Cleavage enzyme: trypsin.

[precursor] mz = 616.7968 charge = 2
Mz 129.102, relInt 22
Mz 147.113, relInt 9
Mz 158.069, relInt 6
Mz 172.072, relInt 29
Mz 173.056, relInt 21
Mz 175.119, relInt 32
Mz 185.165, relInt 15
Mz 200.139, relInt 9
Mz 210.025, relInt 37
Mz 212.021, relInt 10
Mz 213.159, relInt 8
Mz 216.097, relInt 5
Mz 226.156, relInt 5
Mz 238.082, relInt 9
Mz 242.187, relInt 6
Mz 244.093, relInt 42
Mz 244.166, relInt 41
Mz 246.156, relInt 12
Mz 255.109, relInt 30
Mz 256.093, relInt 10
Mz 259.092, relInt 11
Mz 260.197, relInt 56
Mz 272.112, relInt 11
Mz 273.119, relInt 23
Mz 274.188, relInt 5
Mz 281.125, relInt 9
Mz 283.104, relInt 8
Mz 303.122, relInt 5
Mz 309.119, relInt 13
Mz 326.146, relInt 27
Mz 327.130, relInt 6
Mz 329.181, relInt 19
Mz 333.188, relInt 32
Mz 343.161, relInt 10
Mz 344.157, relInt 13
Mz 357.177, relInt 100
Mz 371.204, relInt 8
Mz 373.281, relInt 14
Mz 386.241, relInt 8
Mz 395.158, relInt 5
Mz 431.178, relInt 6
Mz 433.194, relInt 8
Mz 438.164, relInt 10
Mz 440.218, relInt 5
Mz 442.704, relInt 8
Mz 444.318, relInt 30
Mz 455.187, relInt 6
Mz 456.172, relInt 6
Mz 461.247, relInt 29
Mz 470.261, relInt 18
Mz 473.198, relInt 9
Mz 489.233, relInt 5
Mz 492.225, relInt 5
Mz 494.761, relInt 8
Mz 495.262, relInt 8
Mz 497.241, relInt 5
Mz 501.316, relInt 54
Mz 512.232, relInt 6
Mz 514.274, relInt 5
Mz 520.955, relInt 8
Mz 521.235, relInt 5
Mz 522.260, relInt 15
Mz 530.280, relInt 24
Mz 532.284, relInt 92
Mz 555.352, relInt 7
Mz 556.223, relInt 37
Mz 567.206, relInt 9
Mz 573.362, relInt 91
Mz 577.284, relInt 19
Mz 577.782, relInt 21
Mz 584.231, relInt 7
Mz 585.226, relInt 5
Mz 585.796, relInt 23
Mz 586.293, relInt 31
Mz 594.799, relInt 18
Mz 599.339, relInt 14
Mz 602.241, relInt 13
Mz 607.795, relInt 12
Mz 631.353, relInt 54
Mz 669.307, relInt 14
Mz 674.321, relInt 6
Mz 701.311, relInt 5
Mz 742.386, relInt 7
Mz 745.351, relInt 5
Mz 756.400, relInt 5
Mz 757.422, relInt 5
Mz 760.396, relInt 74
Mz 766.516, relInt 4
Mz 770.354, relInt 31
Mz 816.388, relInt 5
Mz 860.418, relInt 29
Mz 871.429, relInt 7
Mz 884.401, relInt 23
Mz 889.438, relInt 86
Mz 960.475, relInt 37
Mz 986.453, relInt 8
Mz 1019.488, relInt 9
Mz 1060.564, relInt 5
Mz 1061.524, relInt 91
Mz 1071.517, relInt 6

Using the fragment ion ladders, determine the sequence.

The neutral mass is 1231.579 Da for the 2+ precursor at m/z 616.7968.

Reading the y ions from the C-terminus, with water plus a proton (19.018) as the start:
y1 175.119: +156.101 = R
y2 246.156: +71.037 = A
y3 333.188: +87.032 = S
y4 461.247: +128.059 = Q
y5 532.284: +71.037 = A
y6 631.353: +99.069 = V
y7 760.396: +129.043 = E
y8 889.438: +129.042 = E
y9 960.475: +71.037 = A
y10 1061.524: +101.049 = T
Delta mass, final y ion to intact peptide (MH+): 171.06 = maybe G + N; order not shown

Take a proton (1.007) as the start and read the b series from the N-terminus:
b(n) 172.072: +171.065 = maybe G + N; order not shown
b(n) 273.119: +101.047 = T
b(n) 344.157: +71.038 = A
b(n) 473.198: +129.041 = E
b(n) 602.241: +129.043 = E
b(n) 701.311: +99.070 = V

So far the sequence reads [gap 171.065]TAEEVAQSAR, with masses in place of the unread parts.

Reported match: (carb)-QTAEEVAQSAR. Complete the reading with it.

Gap 171.065 -> (carb)-Q (171.064)
Total: 1231.579 Da calculated, 1231.579 Da from the precursor.

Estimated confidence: fairly confident, 90%
Assignments: 172.072 = b1, 175.119 = y1, 246.156 = y2, 255.109 = b2-H2O, 256.093 = b2-NH3, 273.119 = b2, 326.146 = b3-H2O, 327.130 = b3-NH3, 333.188 = y3, 344.157 = b3, 431.178 = TAEE internal, 455.187 = b4-H2O, 456.172 = b4-NH3, 461.247 = y4, 473.198 = b4, 514.274 = y5-H2O, 522.260 = y10-H2O^2, 532.284 = y5, 584.231 = b5-H2O, 602.241 = b5, 607.795 = p-H2O^2, 631.353 = y6, 701.311 = b6, 742.386 = y7-H2O, 760.396 = y7, 871.429 = y8-H2O, 889.438 = y8, 960.475 = y9, 1061.524 = y10